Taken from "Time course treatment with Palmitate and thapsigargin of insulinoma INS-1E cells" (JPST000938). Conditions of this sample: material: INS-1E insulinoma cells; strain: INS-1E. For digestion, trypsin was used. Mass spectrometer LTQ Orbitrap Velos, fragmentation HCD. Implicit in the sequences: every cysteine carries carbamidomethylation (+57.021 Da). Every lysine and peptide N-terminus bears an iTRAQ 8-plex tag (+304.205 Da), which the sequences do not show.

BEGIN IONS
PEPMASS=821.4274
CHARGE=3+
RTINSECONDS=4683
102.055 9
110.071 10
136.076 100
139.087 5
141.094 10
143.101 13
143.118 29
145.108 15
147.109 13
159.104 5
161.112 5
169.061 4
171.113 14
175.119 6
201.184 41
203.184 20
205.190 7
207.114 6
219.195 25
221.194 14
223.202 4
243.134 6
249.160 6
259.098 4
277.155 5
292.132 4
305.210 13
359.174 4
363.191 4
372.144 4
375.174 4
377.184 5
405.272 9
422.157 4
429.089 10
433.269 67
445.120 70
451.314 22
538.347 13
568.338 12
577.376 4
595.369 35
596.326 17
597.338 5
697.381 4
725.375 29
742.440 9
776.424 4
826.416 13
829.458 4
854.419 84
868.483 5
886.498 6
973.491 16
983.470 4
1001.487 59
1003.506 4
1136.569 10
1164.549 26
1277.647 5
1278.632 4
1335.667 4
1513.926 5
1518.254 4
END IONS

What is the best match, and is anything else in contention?
QYEEFYIGLEGSFGSK
Match confidence: 99%

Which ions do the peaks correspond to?
E immonium (102.055), Y immonium (136.076), internal IG-CO (143.118), internal IG (171.113), internal LE (243.134), internal YI-CO (249.160), internal YI (277.155), internal GSF (292.132), tag ion (305.210), a1 (405.272), internal YEE (422.157), b1 (433.269), y1 (451.314), y2 (538.347), a2 (568.338), y3 (595.369), b2 (596.326), b2 isotope (597.338), a3 (697.381), b3 (725.375), y4 (742.440), a4 (826.416), y5 (829.458), b4 (854.419), y6-H2O (868.483), y6 (886.498), a5 (973.491), b5-H2O (983.470), b5 (1001.487), b6 (1164.549), b7 (1277.647), b7 isotope (1278.632)

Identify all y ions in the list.
y1, y2, y3, y4, y5 and y6.

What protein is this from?
DNA replication licensing factor MCM3 (Mcm3, D3ZFP4, Rattus norvegicus), residues 94 to 109.

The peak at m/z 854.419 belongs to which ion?
The annotation at m/z 854.419 is b4, which stands for the first 4 residues (QYEE), charge 1+.